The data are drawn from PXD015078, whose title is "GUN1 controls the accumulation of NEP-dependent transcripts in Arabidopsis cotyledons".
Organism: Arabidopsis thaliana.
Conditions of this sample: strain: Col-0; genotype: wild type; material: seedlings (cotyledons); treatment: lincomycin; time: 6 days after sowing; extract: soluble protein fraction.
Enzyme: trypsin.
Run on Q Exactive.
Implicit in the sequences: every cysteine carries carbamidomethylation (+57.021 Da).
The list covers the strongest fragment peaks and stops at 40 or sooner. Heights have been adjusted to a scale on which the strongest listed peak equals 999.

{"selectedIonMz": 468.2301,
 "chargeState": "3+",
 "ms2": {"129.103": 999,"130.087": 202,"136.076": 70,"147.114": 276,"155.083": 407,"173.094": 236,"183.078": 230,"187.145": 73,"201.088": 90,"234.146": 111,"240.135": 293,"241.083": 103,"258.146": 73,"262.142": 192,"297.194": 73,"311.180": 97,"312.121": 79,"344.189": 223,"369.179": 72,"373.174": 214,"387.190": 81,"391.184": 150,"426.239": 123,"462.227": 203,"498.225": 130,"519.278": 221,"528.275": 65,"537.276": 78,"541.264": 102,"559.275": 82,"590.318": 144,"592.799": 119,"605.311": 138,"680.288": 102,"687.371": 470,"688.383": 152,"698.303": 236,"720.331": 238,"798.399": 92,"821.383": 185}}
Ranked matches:
1) EAEEKEPAKEDK (prob. 0.99)
Modifications: none
Molecular formula: C58H95N15O25
Monoisotopic mass: 1401.6624 Da
Bond coverage: 8 of 11
Observed mass: 1401.668 Da
Order taken from the database: E1-A2, E4-E6
Ion assignments:
| m/z | ion |
|---|---|
| 147.114 | y1 |
| 262.142 | y2 |
| 391.184 | y3 |
| 519.278 | y4 |
| 590.318 | y5 |
| 687.371 | y6 |
| 344.189 | y6²⁺ |
| 537.276 | y9²⁺ |
| 201.088 | b2 |
| 129.103 | y1-H2O |
| 130.087 | y1-NH3 |
| 373.174 | y3-H2O |
| 798.399 | y7-H2O |
| 528.275 | y9-H2O²⁺ |
| 592.799 | y10-H2O²⁺ |
| 183.078 | b2-H2O |
| 312.121 | b3-H2O |
| 698.303 | b6-H2O |
| 173.094 | a2 |
| 462.227 | prec-H2O³⁺ |
| 240.135 | internal EK-H2O |
| 258.146 | internal EK |
| 297.194 | internal PAK |
| 369.179 | internal EEK-H2O |
| 387.190 | internal EEK |
| 426.239 | internal KEPA |
| 541.264 | internal PAKED |